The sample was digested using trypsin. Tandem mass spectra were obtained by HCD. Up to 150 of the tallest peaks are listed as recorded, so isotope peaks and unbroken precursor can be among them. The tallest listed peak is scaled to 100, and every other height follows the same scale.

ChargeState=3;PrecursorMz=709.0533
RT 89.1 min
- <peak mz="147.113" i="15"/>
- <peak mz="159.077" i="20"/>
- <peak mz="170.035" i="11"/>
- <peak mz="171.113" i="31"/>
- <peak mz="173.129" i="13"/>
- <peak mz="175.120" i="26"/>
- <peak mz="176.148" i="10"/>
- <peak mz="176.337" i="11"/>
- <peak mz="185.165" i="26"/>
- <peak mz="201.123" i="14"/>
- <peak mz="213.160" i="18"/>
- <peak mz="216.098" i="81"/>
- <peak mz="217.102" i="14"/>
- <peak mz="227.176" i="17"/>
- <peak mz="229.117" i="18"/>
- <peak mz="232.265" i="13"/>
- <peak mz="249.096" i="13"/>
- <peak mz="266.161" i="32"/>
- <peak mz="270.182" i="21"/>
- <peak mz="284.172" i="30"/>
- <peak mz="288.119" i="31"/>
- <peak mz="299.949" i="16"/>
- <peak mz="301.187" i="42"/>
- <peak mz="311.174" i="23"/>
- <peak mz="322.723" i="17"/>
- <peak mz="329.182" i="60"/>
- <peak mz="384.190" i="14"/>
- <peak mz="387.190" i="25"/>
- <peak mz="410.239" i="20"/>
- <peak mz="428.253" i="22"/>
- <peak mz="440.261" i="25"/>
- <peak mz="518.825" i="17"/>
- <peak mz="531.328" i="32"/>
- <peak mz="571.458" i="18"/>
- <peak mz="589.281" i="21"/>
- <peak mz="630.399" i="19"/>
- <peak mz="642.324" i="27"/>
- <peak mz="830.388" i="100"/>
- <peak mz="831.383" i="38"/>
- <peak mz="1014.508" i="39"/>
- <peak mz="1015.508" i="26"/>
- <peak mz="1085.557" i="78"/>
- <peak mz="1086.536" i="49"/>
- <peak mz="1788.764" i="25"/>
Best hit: SAGLVLVTDAIAALGMSDGVHK
How sure: 99%
Chemical formula: C92H157N25O30S; Error: +6.2 ppm; Share of listed intensity explained: 68%; Bond coverage: 12 of 21; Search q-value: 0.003; Neutral mass: 2124.138 Da; Cleavage: one end was not made by the enzyme; Order not fixed by the main ion series: S1-A2, L6-I11, A13-L14, S17-D18, G19-V20
What each peak is:
mz,ion
147.113,y1
159.077,b2
171.113,int(GL)
173.129,int(VT-CO)
185.165,int(LV-CO)
201.123,int(VT)
213.160,int(LV)
216.098,b3
217.102,b3 isotope
266.161,y2-H2O
270.182,int(GLV)
284.172,y2
288.119,int(TDA)
301.187,a4
311.174,b4-H2O
329.182,b4
387.190,y7²⁺
410.239,b5-H2O
428.253,b5
440.261,y4
642.324,y6
830.388,y8
1014.508,y10
1015.508,y10 isotope
1085.557,y11